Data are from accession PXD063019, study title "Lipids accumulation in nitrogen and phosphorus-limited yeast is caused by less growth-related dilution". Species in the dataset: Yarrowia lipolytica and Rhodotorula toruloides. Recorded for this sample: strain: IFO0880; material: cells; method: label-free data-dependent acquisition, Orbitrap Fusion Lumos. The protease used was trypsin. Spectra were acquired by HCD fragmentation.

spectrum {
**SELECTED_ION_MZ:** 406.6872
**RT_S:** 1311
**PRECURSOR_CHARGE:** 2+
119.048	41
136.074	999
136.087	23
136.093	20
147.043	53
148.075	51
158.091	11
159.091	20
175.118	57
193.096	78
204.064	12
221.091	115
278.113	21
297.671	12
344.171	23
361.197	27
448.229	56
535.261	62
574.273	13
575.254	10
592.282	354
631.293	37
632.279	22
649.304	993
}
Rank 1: YGGSSWR
Match confidence: firm, 99%
Lower-ranked matches: -
PTMs: none; Elemental formula: C36H49N11O11; Calculated monoisotopic mass: 811.3613 Da; Precursor error: -1.8 ppm; Precursor neutral mass: 811.360 Da; Order not shown by the fragments: none
Fragment matches: 175.118 = y1, 361.197 = y2, 448.229 = y3, 535.261 = y4, 592.282 = y5, 649.304 = y6, 221.091 = b2, 278.113 = b3, 158.091 = y1-NH3, 344.171 = y2-NH3, 574.273 = y5-H2O, 575.254 = y5-NH3, 631.293 = y6-H2O, 632.279 = y6-NH3, 193.096 = a2, 136.074 = imm Y, 159.091 = imm W